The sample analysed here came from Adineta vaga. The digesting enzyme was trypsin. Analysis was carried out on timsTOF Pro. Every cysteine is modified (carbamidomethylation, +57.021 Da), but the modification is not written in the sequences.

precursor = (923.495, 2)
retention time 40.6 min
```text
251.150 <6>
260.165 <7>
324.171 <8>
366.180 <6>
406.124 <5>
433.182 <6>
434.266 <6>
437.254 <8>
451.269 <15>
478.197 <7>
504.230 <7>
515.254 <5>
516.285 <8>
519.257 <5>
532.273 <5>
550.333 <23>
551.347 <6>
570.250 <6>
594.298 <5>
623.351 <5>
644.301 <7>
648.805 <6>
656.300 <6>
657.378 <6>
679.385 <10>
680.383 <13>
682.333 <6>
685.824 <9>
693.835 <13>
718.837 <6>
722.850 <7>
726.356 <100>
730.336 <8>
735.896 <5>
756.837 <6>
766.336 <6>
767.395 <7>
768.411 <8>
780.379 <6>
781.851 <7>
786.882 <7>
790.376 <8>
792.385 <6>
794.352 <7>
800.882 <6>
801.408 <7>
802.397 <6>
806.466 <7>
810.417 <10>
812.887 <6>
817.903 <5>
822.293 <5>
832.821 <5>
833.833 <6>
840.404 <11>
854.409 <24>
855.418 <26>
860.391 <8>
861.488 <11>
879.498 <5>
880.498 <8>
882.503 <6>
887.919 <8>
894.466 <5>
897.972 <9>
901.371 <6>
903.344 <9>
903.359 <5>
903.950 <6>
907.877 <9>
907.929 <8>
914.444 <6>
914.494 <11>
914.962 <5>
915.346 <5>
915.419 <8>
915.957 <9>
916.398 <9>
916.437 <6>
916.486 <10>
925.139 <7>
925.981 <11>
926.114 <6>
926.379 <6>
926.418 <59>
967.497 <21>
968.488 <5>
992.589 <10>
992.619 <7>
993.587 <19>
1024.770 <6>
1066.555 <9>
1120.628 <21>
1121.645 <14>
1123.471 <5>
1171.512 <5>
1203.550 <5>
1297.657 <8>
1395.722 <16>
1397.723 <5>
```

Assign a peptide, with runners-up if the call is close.
LISHVETVLQPNPNER
Chance of being right: 0.99
Lower-ranked matches: none

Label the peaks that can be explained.
ion	m/z
int HVE	366.180
int ISHV	437.254
b4+	451.269
y4+	515.254
b5+	550.333
b6+	679.385
y6+	726.356
y14-H2O++	801.408
y14++	810.417
y7+	854.409
y7+ 13C	855.418
b8-H2O+	861.488
b8+	879.498
parent-H2O++	914.494
y8+	967.497
b9+	992.589
y9+	1066.555
b10+	1120.628
y12+	1395.722